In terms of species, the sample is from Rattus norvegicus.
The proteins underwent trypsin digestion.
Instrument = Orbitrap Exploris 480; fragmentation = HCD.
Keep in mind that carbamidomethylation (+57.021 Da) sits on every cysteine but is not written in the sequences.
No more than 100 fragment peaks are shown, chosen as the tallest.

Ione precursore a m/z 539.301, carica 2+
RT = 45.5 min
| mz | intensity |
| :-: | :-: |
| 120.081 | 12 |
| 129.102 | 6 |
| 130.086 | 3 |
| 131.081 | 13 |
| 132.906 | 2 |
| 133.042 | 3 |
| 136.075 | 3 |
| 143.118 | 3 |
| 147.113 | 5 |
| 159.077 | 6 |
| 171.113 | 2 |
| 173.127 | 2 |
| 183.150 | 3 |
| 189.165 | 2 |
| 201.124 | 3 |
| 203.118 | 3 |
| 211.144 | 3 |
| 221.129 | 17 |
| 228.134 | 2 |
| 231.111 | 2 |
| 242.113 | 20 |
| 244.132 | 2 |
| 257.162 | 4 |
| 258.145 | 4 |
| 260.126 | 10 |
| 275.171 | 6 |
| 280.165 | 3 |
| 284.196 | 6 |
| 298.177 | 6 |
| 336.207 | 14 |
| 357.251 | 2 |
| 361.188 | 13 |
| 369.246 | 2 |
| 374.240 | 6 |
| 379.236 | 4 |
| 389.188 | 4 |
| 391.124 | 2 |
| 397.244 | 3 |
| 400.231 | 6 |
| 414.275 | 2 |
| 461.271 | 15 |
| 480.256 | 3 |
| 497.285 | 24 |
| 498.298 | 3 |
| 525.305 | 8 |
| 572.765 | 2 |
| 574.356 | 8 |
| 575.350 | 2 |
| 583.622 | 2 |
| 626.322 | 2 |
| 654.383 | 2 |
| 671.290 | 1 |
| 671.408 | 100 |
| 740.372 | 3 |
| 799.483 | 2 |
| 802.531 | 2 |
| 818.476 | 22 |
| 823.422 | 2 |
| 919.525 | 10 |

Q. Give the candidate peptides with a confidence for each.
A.
1. SATFPLSVQK, probability 0.99

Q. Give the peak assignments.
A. 671.408 = y6, 818.476 = y7, 242.113 = b3-H2O, 461.271 = y4, 336.207 = y6^2+, 131.081 = a2, 120.081 = imm F, 260.126 = b3, 919.525 = y8, 525.305 = PLSVQ internal, 574.356 = y5, 298.177 = PLS internal, 159.077 = b2, 129.102 = y1-H2O, 374.240 = y3, 275.171 = y2, 147.113 = y1, 257.162 = y2-H2O, 258.145 = y2-NH3, 280.165 = PLS-H2O internal, 130.086 = y1-NH3, 201.124 = LS internal, 211.144 = PL internal, 183.150 = PL-CO internal, 397.244 = PLSV internal, 228.134 = VQ internal, 654.383 = y6-NH3, 173.127 = LS-CO internal

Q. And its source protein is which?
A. Probable ATP-dependent RNA helicase DDX6 (Ddx6, D3ZD73), residues 277 to 286.